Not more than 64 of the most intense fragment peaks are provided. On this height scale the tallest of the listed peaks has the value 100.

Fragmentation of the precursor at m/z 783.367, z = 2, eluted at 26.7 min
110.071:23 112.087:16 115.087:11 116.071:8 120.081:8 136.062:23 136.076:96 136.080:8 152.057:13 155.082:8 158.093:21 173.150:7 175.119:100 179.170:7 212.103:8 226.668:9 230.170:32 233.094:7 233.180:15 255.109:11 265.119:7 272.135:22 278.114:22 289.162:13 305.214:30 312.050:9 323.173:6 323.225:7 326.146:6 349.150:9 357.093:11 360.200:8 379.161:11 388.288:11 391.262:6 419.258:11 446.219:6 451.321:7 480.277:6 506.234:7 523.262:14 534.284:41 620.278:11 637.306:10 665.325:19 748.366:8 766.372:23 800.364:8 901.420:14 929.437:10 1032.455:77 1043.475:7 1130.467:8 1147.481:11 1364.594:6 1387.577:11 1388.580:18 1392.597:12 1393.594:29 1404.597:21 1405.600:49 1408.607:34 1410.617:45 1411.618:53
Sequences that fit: {"(tmtpro)-NDMTYNYANR": "near certain"}
Modified residues: a TMTpro tag on the N-terminus | Chemical formula: C60[13C]7H101N17[15N]2O22S | Calculated monoisotopic mass: 1564.7265 Da | Explained intensity: 54% | Cleavages seen: 9 of 9 | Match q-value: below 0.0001 | Protein: AT-rich interactive domain-containing protein 1A (ARID1A, O14497) | Location: 1502-1511
Identified fragments: 175.12 y(1)+, 289.16 y(2)+, 360.20 y(3)+, 523.26 y(4)+, 637.31 y(5)+, 800.36 y(6)+, 901.42 y(7)+, 1032.46 y(8)+, 1147.48 y(9)+, 419.26 b(1)+, 534.28 b(2)+, 665.33 b(3)+, 766.37 b(4)+, 929.44 b(5)+, 1043.48 b(6)+, 158.09 y(1)-NH3+, 272.14 y(2)-NH3+, 506.23 y(4)-NH3+, 620.28 y(5)-NH3+, 748.37 b(4)-H2O+, 391.26 a(1)+, 233.09 internal MT, 265.12 internal TY, 278.11 internal YN, 349.15 internal NYA, 379.16 internal TYN, 112.09 immonium R-NH3, 136.08 immonium Y, 305.21 intact tag

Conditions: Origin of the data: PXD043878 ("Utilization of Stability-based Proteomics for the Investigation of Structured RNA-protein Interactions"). Organism of origin: Homo sapiens. Sample details: strain: LNCaP; material: nuclear lysate. Protease used: trypsin. MS instrument: Orbitrap Exploris 480 | fragmentation: HCD.